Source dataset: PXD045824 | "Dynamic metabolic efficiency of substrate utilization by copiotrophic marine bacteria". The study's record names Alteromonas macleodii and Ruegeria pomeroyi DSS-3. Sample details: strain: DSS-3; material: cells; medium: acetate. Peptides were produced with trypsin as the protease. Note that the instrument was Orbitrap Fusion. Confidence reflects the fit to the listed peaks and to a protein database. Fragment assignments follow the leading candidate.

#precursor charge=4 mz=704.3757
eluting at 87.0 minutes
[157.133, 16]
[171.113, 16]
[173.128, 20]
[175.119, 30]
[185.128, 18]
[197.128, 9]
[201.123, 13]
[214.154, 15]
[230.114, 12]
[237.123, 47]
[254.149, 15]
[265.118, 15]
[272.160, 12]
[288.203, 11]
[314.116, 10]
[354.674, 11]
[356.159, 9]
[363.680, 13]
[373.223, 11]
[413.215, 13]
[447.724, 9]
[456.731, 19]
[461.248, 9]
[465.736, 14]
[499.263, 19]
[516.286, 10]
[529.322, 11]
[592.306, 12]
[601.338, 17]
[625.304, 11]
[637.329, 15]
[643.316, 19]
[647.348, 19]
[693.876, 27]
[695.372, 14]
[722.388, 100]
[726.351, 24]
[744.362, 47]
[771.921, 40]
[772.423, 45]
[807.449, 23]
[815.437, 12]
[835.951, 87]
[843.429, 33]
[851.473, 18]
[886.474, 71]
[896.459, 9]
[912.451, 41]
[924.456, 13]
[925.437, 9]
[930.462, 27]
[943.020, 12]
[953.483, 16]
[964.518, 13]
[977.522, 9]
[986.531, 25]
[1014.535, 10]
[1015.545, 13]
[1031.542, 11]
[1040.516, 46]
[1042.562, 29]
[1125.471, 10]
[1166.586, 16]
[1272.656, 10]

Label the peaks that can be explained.
175.119 [y1 +R], 373.223 [y3 +PT], 529.322 [y4 +R], 516.286 [y8++], 601.338 [y10++ +GI], 693.876 [y12++ +GQ], 722.388 [y13++ +G], 771.921 [y14++ +V], 807.449 [y15++ +A], 835.951 [y16++ +G], 886.474 [y17++ +T], 943.020 [y18++ +L], 986.531 [y19++ +S], 499.263 [b5], 643.316 [b7 +GS], 744.362 [b8 +T], 843.429 [b9 +V], 930.462 [b10 +S], 465.736 [b10++], 1272.656 [b14], 851.473 [y7-NH3], 1014.535 [y8-NH3], 977.522 [y19-H2O++], 625.304 [b7-H2O], 726.351 [b8-H2O], 363.680 [b8-H2O++], 413.215 [b9-H2O++], 912.451 [b10-H2O], 456.731 [b10-H2O++], 592.306 [b13-H2O++], 815.437 [a9], 171.113 [int. VA], 173.128 [int. TV-CO], 201.123 [int. TV], 230.114 [int. TGA], 254.149 [int. LTG-H2O], 272.160 [int. LTG], 772.423 [y14++ iso1]

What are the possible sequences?
RVAGDGSTVSLTGAVGGQGIYPIERPTR - firm, 99%

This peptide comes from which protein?
Polysaccharide biosynthesis/export protein (SPO1756, Q5LSL1, Ruegeria pomeroyi), residues 162 to 189.

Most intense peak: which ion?
What appears at m/z 722.388 is y13++, namely the last 13 residues (GGQGIYPIERPTR), charge 2+.